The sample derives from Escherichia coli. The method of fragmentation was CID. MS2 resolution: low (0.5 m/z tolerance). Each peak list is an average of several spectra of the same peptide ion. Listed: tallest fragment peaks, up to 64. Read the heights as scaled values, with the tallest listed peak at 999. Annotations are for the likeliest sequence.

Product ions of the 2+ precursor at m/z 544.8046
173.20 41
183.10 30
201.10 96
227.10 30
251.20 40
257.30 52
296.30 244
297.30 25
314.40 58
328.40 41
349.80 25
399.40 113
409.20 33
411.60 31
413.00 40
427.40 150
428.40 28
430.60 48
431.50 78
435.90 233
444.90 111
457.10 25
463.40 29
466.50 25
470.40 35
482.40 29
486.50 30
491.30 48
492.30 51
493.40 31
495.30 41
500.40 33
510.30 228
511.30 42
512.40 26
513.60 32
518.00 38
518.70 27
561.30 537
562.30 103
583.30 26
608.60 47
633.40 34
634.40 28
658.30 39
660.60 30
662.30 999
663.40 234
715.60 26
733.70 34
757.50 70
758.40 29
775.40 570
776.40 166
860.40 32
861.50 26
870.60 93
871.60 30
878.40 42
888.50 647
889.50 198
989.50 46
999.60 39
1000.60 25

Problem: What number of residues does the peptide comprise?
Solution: The peptide is 10 residues long.

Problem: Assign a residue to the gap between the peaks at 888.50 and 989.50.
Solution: Here the gap is 101.00, a match for threonine (T) with its residue mass of 101.05.

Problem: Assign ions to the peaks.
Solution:
y5+: 561.30
y6+ +T: 662.30
y7+ +L: 775.40
y8+ +L: 888.50
y8++: 444.90
y9+ +T: 989.50
y9++: 495.30
b2+ +VT: 201.10
b4+ +LL: 427.40
y8-H2O++: 435.90
b2-H2O+: 183.10
b3-H2O+: 296.30
b4-H2O+: 409.20
b5-H2O+: 510.30
a2+: 173.20
a4+: 399.40
b4+ 13C: 428.40
b5-H2O+ 13C: 511.30
y5+ 13C: 562.30
y6+ 13C: 663.40
y7+ 13C: 776.40
y8+ 13C: 889.50

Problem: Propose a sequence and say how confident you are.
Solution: VTLLTPGMEK (very strong)

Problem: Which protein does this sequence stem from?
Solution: Inducible lysine decarboxylase (cadA, P0A9H3), residues 491 to 500.

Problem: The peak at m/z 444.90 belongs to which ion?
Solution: Ion y8++ is the peak at m/z 444.90: the last 8 residues (LLTPGMEK), charge 2+.